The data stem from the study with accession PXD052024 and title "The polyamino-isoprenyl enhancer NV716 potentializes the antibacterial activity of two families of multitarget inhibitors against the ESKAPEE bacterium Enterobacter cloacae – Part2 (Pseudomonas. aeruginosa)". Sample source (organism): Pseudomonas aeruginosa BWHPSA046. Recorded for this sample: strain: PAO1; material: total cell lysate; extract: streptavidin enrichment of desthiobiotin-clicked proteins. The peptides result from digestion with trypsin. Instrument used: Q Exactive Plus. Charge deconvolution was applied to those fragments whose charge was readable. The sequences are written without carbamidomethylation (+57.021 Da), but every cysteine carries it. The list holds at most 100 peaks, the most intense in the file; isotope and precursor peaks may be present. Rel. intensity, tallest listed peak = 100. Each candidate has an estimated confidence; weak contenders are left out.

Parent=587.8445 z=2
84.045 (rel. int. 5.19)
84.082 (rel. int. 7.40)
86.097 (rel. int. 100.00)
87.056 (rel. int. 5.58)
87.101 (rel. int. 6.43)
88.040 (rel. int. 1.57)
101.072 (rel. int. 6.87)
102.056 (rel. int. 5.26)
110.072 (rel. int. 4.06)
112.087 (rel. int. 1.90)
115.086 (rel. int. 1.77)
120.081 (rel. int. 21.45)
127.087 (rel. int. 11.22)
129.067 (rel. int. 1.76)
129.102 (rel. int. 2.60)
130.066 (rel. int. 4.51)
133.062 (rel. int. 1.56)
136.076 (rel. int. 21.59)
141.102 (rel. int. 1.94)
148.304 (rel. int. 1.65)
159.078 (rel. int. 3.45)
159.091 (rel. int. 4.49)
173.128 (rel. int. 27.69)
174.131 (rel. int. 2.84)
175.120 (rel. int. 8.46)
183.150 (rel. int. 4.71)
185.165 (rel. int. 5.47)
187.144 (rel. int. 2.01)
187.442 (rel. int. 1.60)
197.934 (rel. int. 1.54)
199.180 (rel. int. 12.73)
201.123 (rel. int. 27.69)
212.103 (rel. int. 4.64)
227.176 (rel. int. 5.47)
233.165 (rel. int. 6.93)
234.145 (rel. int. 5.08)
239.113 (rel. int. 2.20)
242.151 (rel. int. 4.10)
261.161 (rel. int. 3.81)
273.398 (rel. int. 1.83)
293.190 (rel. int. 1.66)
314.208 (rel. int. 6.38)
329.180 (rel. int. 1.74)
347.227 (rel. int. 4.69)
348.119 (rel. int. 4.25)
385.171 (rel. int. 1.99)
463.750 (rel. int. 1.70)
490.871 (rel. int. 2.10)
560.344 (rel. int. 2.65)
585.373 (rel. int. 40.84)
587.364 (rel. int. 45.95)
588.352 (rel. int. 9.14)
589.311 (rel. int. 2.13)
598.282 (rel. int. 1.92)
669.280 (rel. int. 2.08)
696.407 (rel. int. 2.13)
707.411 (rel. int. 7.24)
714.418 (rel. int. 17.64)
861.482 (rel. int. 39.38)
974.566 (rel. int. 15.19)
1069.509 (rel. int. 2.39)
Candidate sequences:
1. SLLFEPLSLR	almost certain, 99%
Modifications: none; Precursor error: -1.1 ppm; Bond coverage: 5 of 9; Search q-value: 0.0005
Annotation: 84.045 [immonium E-H2O], 86.097 [immonium L/I], 87.101 [immonium L/I isotope], 102.056 [immonium E], 112.087 [immonium R-NH3], 120.081 [immonium F], 173.128 [a2], 174.131 [a2 isotope], 175.120 [y1], 199.180 [internal-LL-CO], 201.123 [b2], 227.176 [internal-LL], 233.165 [internal-LF-CO], 261.161 [internal-LF], 293.190 [y5^2+], 314.208 [b3], 585.373 [y5], 696.407 [y6-H2O], 714.418 [y6], 861.482 [y7], 974.566 [y8]